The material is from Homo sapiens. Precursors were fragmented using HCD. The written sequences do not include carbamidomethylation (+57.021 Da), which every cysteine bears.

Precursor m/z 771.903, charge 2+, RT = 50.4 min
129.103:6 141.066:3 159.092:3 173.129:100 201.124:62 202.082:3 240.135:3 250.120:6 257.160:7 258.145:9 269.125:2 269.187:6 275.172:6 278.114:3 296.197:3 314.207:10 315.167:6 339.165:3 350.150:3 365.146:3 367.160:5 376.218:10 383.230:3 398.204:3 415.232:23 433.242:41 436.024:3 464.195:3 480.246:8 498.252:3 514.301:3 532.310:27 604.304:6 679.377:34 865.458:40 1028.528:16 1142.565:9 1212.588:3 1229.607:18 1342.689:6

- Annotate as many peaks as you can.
  275.172 -> y2; 376.218 -> y3; 433.242 -> y4; 532.310 -> y5; 679.377 -> y6; 865.458 -> y7; 1028.528 -> y8; 1142.565 -> y9; 1229.607 -> y10; 1342.689 -> y11; 201.124 -> b2; 314.207 -> b3; 129.103 -> y1-H2O; 257.160 -> y2-H2O; 258.145 -> y2-NH3; 415.232 -> y4-H2O; 514.301 -> y5-H2O; 296.197 -> b3-H2O; 383.230 -> b4-H2O; 498.252 -> b5-NH3; 173.129 -> a2; 202.082 -> int SN; 250.120 -> int NY-CO; 278.114 -> int NY; 315.167 -> int LSN; 350.150 -> int YW; 365.146 -> int SNY; 464.195 -> int NYW; 159.092 -> Imm-W

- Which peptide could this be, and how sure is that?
  #1 SLLSNYWFVGTQK [very strong, 99%]